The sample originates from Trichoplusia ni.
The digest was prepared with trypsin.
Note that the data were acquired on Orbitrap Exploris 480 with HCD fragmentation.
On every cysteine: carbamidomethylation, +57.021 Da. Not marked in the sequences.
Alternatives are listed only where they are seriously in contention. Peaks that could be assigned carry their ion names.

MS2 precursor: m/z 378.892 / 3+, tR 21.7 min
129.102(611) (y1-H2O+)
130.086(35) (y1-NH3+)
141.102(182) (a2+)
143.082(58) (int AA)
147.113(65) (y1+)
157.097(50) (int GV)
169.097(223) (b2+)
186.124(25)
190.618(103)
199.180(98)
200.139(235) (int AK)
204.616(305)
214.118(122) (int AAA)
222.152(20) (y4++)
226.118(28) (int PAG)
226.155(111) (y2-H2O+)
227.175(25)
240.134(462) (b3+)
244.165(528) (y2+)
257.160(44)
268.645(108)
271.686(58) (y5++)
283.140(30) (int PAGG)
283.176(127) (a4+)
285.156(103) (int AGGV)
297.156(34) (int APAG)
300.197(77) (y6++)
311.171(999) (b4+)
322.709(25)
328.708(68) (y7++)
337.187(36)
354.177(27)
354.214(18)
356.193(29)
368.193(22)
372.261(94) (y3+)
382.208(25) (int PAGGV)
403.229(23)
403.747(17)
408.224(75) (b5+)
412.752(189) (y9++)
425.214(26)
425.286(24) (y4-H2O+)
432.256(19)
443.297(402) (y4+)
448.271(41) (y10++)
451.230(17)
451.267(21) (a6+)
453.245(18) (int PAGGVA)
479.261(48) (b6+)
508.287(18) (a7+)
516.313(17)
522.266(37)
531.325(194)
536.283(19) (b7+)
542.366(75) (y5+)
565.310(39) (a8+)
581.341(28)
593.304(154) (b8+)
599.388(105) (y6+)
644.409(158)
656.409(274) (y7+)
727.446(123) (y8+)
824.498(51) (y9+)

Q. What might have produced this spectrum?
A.
1. PAAAPAGGVAKPK [0.99]

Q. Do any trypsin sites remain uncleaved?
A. Zero missed sites.

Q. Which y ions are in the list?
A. y1, y2, y3, y4, y5, y6, y7, y8, y9 and y10.